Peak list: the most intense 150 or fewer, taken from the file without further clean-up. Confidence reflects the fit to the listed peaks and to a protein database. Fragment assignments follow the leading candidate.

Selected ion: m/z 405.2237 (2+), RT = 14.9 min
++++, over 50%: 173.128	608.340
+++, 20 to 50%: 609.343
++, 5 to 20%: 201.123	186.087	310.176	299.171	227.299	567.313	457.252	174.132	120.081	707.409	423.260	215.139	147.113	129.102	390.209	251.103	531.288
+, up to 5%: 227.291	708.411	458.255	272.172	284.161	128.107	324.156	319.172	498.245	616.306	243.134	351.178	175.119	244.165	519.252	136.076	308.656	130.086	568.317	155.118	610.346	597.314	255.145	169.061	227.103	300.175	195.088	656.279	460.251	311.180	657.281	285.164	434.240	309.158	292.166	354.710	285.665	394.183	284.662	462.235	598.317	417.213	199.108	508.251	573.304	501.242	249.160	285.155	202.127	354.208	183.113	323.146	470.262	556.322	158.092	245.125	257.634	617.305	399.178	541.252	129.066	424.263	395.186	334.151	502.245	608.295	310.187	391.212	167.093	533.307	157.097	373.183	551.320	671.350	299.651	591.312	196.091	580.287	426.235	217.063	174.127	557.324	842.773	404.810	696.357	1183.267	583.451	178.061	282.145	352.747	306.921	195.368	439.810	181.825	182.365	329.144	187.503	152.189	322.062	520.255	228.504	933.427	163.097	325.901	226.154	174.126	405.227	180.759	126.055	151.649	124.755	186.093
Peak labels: none made
Call: not identified

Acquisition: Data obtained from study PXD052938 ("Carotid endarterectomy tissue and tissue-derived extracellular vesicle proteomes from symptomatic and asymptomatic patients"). Source species: Homo sapiens. The peptides come from proteins digested with trypsin. The fragmentation method was HCD, and the measurements were made on Orbitrap Exploris 480.